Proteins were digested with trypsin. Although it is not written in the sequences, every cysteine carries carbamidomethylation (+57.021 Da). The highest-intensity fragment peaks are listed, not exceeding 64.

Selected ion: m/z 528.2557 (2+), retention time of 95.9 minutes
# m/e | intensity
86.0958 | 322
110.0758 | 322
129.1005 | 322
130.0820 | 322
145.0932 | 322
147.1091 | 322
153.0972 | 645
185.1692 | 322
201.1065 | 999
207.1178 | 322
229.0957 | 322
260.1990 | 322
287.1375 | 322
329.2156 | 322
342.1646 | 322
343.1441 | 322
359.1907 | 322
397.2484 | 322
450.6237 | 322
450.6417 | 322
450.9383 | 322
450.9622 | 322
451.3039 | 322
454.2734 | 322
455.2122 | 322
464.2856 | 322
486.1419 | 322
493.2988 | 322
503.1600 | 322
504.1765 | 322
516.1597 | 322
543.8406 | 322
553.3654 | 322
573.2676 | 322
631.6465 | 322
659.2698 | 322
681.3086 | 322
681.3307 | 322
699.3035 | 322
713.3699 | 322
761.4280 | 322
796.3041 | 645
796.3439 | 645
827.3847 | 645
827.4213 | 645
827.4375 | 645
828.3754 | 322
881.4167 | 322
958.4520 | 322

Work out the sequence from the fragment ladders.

Since the precursor at m/z 528.2557 has charge 2+, its neutral mass is 1054.497 Da.

y-ion ladder, read starting at the C-terminus, from H2O plus a proton (19.018):
y1 147.1091: +128.0913 = K
y2 260.1990: +113.0899 = L/I
y3 397.2484: +137.0494 = H
y4 454.2734: +57.0250 = G
y6 713.3699: +259.0965 = maybe C(+57.02) + V, or M + Q; order not shown
y7 827.4213: +114.0514 = N
y8 958.4520: +131.0307 = M
Delta (MH+ - last y): 97.05 = P

Beginning at a proton (1.007), read the b ions from the N-terminus:
b2 229.0957: +228.0884 = maybe M + P, or N + N; order not shown
b3 343.1441: +114.0484 = N
b4 503.1600: +160.0159 = C(+57.02)
b ion 659.2698: +156.1098 = maybe R, or G + V; order not shown
Last b ion to MH+ minus water: 378.22 = a stretch that the mass alone does not identify

Given the precursor mass, the b ion at 503.1600 and the y ion at 454.2734 break bonds that are 99.08 apart: V

Spectrum assigned to PMNCVGHIK (calc. 1054.505 Da). Telling L from I takes more than these masses.

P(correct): 99%
Labelled peaks:
- 201.1065: a2
- 796.3041: b7
- 827.4213: y7
- 86.0958: Imm-L/I
- 129.1005: y1-H2O
- 130.0820: y1-NH3
- 147.1091: y1
- 229.0957: b2
- 260.1990: y2
- 343.1441: b3
- 397.2484: y3
- 454.2734: y4
- 455.2122: b8++
- 486.1419: b4-NH3
- 503.1600: b4
- 553.3654: y5
- 659.2698: b6
- 713.3699: y6
- 958.4520: y8